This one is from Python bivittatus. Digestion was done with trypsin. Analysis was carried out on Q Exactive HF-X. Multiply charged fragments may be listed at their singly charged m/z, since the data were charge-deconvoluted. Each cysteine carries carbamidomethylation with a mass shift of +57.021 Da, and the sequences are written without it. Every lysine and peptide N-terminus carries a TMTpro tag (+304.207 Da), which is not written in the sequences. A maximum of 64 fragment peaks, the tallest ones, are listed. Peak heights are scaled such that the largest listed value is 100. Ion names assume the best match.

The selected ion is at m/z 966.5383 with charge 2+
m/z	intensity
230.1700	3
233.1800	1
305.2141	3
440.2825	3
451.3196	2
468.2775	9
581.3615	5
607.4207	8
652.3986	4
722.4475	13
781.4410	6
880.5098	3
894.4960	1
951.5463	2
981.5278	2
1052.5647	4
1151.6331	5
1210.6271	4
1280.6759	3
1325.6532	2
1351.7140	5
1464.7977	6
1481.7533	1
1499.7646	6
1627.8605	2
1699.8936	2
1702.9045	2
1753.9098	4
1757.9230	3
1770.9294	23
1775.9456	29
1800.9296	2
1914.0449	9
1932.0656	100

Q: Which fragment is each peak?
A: 305.2141 [intact tag]; 440.2825 [a1]; 451.3196 [y1]; 468.2775 [b1]; 581.3615 [b2]; 607.4207 [y2]; 652.3986 [b3]; 722.4475 [y3]; 781.4410 [b4]; 880.5098 [b5]; 894.4960 [y5]; 951.5463 [b6]; 981.5278 [y6]; 1052.5647 [y7]; 1151.6331 [y8]; 1210.6271 [b9]; 1280.6759 [y9]; 1325.6532 [b10]; 1351.7140 [y10]; 1464.7977 [y11]; 1481.7533 [b11]; 1932.0656 [prec]

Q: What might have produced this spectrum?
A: YLAEVASGDDRK
Assignment confidence: 0.99

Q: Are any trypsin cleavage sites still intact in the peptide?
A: Yes; the enzyme missed 1, after R11.

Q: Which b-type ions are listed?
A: b1, b2, b3, b4, b5, b6, b9, b10 and b11.

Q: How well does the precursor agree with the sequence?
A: Theoretical m/z 966.5377; mass error +0.6 ppm.

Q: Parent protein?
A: 14-3-3 protein theta (YWHAQ, A0A9F2R7T5), residues 128 to 139.